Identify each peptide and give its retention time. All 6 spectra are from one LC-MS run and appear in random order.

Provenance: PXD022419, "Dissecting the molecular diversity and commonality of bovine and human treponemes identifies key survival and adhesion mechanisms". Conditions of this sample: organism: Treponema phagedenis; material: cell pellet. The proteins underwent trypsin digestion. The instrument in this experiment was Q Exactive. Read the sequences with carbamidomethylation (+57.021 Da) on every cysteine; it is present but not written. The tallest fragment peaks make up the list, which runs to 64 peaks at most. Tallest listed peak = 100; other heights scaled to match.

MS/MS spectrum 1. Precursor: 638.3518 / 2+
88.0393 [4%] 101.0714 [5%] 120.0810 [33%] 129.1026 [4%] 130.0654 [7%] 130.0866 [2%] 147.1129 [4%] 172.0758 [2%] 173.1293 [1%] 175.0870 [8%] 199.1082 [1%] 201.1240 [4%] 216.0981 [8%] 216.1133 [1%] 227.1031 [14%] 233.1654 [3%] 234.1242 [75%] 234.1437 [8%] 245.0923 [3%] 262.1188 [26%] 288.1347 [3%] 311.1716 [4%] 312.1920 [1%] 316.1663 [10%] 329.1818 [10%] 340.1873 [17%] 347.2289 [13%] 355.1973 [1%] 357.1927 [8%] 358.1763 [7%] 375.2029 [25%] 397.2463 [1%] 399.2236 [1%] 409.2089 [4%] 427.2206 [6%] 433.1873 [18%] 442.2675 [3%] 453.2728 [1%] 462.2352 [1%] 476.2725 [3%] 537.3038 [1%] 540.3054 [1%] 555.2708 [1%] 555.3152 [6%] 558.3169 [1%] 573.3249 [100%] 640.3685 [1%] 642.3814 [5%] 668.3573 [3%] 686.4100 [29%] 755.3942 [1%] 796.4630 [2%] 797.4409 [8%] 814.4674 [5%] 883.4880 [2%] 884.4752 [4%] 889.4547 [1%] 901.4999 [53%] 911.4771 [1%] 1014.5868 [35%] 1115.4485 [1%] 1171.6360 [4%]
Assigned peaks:
* 147.1129 = y1 +K
* 234.1437 = y2 +S
* 347.2289 = y3 +L
* 476.2725 = y4 +E
* 573.3249 = y5 +P
* 686.4100 = y6 +L
* 814.4674 = y7 +Q
* 901.4999 = y8 +S
* 1014.5868 = y9 +L
* 262.1188 = b2 +NF
* 375.2029 = b3 +L
* 462.2352 = b4 +S
* 129.1026 = y1-H2O
* 130.0866 = y1-NH3
* 555.3152 = y5-H2O
* 796.4630 = y7-H2O
* 797.4409 = y7-NH3
* 399.2236 = y7-NH3^2+
* 883.4880 = y8-H2O
* 884.4752 = y8-NH3
* 245.0923 = b2-NH3
* 357.1927 = b3-H2O
* 358.1763 = b3-NH3
* 234.1242 = a2
* 173.1293 = int LS-CO
* 199.1082 = int PE-CO
* 201.1240 = int LS
* 216.0981 = int SQ
* 227.1031 = int PE
* 311.1716 = int LSQ-H2O
* 329.1818 = int LSQ
* 340.1873 = int LPE
* 427.2206 = int PELS
* 442.2675 = int LSQL
* 453.2728 = int LPEL
* 101.0714 = imm. Q
* 120.0810 = imm. F
Hits:
#1 NFLSQLPELSK: 0.99
RT: 61.4 min

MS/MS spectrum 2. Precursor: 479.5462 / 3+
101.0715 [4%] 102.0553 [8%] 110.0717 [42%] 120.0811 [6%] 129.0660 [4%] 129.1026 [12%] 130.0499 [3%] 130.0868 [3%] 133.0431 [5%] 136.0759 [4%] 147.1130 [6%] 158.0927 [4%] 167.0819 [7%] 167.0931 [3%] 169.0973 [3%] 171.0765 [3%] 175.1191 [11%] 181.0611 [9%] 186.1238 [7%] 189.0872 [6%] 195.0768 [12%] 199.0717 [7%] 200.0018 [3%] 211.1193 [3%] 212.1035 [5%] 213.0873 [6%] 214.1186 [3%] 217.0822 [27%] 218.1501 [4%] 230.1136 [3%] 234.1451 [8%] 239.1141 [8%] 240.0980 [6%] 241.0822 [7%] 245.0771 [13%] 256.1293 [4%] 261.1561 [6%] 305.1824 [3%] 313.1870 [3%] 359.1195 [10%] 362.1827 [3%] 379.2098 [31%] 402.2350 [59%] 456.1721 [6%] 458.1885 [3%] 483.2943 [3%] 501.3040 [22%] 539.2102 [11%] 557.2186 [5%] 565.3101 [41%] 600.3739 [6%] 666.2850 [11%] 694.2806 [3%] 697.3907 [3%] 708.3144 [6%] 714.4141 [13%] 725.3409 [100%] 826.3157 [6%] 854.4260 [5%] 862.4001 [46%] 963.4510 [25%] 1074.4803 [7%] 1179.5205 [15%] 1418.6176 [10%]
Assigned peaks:
* 175.1191 = y1 +R
* 379.2098 = y3 +GF
* 565.3101 = y5 +SV
* 725.3409 = y6 +C
* 862.4001 = y7 +H
* 963.4510 = y8 +T
* 1179.5205 = y10 +SE
* 158.0927 = y1-NH3
* 362.1827 = y3-NH3
* 708.3144 = y6-NH3
* 1074.4803 = y9-H2O
* 240.0980 = b2-H2O
* 241.0822 = b2-NH3
* 456.1721 = b4-H2O
* 557.2186 = b5-H2O
* 694.2806 = b6-H2O
* 101.0715 = a1
* 230.1136 = a2
* 189.0872 = int ES-CO
* 199.0717 = int ES-H2O
* 211.1193 = int TH-CO
* 217.0822 = int ES
* 239.1141 = int TH
* 102.0553 = imm. E
* 110.0717 = imm. H
* 120.0811 = imm. F
* 133.0431 = imm. C(cam)
Hits:
#1 QESETHCSVGFR: 0.99
Probably mixed in: DENVVPASK (2+, m/z 479.75): y1 147.1130, y2 234.1451, b2 245.0771, y3 305.1824, b3 359.1195, y4 402.2350, b4 458.1885, y5 501.3040, y6 600.3739, y7 714.4141
RT: 23.7 min

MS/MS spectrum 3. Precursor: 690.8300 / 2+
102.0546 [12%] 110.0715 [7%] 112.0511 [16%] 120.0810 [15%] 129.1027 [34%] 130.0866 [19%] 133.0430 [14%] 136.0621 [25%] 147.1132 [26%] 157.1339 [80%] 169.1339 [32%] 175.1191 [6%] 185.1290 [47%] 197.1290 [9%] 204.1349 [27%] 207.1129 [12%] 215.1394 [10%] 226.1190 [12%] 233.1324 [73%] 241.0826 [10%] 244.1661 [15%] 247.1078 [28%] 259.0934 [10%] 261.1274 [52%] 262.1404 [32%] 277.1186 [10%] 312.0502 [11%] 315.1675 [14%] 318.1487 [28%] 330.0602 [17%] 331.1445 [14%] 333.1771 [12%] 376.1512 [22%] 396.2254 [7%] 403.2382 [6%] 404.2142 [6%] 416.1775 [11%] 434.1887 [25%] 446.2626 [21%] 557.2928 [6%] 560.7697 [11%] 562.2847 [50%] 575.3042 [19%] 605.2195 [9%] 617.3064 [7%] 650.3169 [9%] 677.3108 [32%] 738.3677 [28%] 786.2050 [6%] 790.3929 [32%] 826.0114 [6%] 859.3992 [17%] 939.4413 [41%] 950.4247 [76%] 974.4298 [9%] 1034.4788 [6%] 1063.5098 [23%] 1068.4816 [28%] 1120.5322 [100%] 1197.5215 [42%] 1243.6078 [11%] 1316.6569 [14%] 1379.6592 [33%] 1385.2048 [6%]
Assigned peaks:
* 147.1132 = y1 +K
* 262.1404 = y2 +D
* 434.1887 = y4 +GD
* 562.2847 = y5 +K
* 677.3108 = y6 +D
* 790.3929 = y7 +L
* 950.4247 = y8 +C
* 1063.5098 = y9 +L
* 1120.5322 = y10 +G
* 560.7697 = y10^2+
* 617.3064 = y11^2+ +L
* 261.1274 = b2 +M[Oxidation]L
* 318.1487 = b3 +G
* 129.1027 = y1-H2O
* 130.0866 = y1-NH3
* 416.1775 = y4-H2O
* 197.1290 = b2-CH4SO
* 233.1324 = a2
* 331.1445 = int GLC
* 133.0430 = imm. C(cam)
Hits:
#1 M[Oxidation]LGLCLDKGDDK: 0.99
Probably mixed in: ALEESNYELEGK (2+, m/z 691.33): b2 185.1290, y2 204.1349, y3 333.1771, y4 446.2626, y5 575.3042, y6 738.3677, y8 939.4413, y9 1068.4816, y10 1197.5215
RT: 36.4 min

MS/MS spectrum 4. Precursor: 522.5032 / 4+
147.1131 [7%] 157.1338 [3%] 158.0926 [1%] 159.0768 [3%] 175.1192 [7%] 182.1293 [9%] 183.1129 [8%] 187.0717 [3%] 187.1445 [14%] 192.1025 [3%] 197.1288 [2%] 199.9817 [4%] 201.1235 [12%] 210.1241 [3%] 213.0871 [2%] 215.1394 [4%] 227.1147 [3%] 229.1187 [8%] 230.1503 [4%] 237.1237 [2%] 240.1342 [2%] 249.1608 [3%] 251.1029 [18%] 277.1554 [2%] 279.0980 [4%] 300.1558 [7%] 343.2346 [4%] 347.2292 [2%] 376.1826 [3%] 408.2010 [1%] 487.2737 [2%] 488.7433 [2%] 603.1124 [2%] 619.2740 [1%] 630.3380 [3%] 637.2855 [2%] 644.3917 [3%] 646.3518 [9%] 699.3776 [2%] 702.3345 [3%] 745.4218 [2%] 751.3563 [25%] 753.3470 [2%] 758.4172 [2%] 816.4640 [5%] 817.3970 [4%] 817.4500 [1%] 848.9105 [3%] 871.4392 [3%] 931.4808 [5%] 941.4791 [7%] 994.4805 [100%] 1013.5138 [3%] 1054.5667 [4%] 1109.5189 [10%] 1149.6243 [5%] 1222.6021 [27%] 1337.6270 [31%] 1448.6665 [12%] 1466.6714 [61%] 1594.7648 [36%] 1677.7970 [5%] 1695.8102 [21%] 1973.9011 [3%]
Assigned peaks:
* 175.1192 = y1 +R
* 751.3563 = y6
* 376.1826 = y6^2+
* 994.4805 = y8 +SR
* 1109.5189 = y9 +D
* 1222.6021 = y10 +I
* 408.2010 = y10^3+
* 1337.6270 = y11 +D
* 1466.6714 = y12 +E
* 1594.7648 = y13 +K
* 1695.8102 = y14 +T
* 1973.9011 = y16 +DY
* 229.1187 = b2 +LD
* 158.0926 = y1-NH3
* 488.7433 = y8-H2O^2+
* 1448.6665 = y12-H2O
* 1677.7970 = y14-H2O
* 201.1235 = a2
* 230.1503 = int TK
* 251.1029 = int DY-CO
* 279.0980 = int DY
Hits:
#1 LDYTKEDIDSRPFSNMR: 0.99
Probably mixed in: TLGELLNQSHQSLK (3+, m/z 523.29): y1 147.1131, b2 215.1394, y3 347.2292, y6 699.3776, y8 941.4791, y9 1054.5667
RT: 42.9 min

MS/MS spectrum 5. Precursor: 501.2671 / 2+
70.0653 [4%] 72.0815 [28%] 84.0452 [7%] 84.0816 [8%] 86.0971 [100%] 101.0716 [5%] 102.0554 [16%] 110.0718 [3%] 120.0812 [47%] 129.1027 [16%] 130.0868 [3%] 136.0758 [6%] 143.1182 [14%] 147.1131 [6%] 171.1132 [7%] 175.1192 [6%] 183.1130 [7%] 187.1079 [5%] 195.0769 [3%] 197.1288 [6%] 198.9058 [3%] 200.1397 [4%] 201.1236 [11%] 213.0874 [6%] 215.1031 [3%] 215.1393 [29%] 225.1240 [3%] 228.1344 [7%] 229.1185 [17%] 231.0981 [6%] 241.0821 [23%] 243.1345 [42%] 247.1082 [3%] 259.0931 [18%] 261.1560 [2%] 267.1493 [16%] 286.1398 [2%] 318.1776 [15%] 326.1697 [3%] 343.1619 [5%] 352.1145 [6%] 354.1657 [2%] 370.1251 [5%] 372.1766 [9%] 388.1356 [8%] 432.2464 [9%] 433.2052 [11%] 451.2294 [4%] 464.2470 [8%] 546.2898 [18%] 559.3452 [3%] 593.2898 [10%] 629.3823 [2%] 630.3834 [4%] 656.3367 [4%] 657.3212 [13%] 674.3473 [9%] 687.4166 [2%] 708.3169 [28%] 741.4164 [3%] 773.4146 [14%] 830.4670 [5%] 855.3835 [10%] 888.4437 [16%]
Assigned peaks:
* 147.1131 = y1 +K
* 261.1560 = y2 +N
* 318.1776 = y3 +G
* 433.2052 = y4 +D
* 546.2898 = y5 +L
* 674.3473 = y6 +Q
* 773.4146 = y7 +V
* 888.4437 = y8 +D
* 229.1185 = b2 +ID
* 129.1027 = y1-H2O
* 130.0868 = y1-NH3
* 656.3367 = y6-H2O
* 657.3212 = y6-NH3
* 201.1236 = a2
* 286.1398 = int LDG
* 343.1619 = int DVQ
* 72.0815 = imm. V
* 84.0452 = imm. Q-NH3
* 84.0816 = imm. K-NH3
* 86.0971 = imm. L/I
* 101.0716 = imm. Q
Hits:
#1 IDVQLDGNK: 0.99
Probably mixed in: FFDETSTR (2+, m/z 501.73): y1 175.1192, y4 464.2470, y5 593.2898, y6 708.3169, y7 855.3835
RT: 34.2 min

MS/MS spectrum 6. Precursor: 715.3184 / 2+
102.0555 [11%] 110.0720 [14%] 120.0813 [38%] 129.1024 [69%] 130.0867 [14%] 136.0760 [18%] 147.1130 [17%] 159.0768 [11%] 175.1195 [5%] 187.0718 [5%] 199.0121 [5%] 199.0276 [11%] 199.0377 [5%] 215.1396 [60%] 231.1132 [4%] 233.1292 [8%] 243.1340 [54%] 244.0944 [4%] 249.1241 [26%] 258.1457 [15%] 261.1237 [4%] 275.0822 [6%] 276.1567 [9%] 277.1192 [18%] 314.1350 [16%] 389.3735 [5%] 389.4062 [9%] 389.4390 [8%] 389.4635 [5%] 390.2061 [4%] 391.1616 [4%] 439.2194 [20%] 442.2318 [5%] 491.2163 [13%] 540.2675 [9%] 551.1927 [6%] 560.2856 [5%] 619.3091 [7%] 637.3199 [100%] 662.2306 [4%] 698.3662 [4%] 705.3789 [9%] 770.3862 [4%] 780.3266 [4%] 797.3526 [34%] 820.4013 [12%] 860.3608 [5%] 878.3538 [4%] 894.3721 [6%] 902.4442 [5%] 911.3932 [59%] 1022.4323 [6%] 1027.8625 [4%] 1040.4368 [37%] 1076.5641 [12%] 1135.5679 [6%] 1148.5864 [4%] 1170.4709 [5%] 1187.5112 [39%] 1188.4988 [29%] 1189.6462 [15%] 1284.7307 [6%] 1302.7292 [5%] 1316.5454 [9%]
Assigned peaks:
* 147.1130 = y1 +K
* 276.1567 = y2 +E
* 439.2194 = y3 +Y
* 540.2675 = y4 +T
* 637.3199 = y5 +P
* 797.3526 = y6 +C
* 911.3932 = y7 +N
* 1040.4368 = y8 +E
* 1187.5112 = y9 +F
* 1316.5454 = y10 +E
* 243.1340 = b2 +IE
* 390.2061 = b3 +F
* 129.1024 = y1-H2O
* 130.0867 = y1-NH3
* 258.1457 = y2-H2O
* 619.3091 = y5-H2O
* 780.3266 = y6-NH3
* 894.3721 = y7-NH3
* 1022.4323 = y8-H2O
* 1170.4709 = y9-NH3
* 215.1396 = a2
* 244.0944 = int EN
* 249.1241 = int EF-CO
* 275.0822 = int NC
* 277.1192 = int EF
* 391.1616 = int FEN
* 491.2163 = int PTYE
* 551.1927 = int FENC
* 102.0555 = imm. E
* 120.0813 = imm. F
* 136.0760 = imm. Y
Hits:
#1 IEFENCPTYEK: 0.99
Probably mixed in: KLINSGLSLASAEK (2+, m/z 715.92): y7 705.3789, y11 1076.5641, y12 1189.6462, y13 1302.7292
RT: 38.9 min